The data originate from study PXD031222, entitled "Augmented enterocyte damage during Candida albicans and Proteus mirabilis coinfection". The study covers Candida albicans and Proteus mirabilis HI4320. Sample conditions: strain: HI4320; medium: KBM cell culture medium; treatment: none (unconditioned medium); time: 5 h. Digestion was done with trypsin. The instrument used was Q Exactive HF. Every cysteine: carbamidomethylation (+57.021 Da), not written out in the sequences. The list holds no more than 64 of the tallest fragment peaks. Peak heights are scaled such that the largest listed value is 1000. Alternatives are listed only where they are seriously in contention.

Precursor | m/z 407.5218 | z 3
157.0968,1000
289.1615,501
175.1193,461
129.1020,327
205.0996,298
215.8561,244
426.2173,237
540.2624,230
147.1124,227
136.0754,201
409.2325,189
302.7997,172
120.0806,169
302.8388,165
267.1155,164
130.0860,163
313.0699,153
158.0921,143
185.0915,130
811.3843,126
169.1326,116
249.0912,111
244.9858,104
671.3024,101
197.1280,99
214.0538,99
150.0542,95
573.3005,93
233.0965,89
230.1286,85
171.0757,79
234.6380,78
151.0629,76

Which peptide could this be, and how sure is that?
TM(+15.99)LSTMNHGGR (85%); or TMLSTM(+15.99)NHGGR (10%)
Same sequence; the site is what is uncertain.

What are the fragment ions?
158.0921 y1-NH3 | 175.1193 y1 | 185.0915 b2-CH4SO | 205.0996 y4-NH3++ | 249.0912 b2 | 289.1615 y3 | 426.2173 y4 | 540.2624 y5 | 671.3024 y6

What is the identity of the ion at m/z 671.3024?
It is y6 at m/z 671.3024: the last 6 residues (MNHGGR), charge 1+.

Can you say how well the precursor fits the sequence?
Calculated m/z: 407.5219; error: -0.2 ppm.

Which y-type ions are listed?
y1, y3, y4, y5 and y6.

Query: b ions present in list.
b2.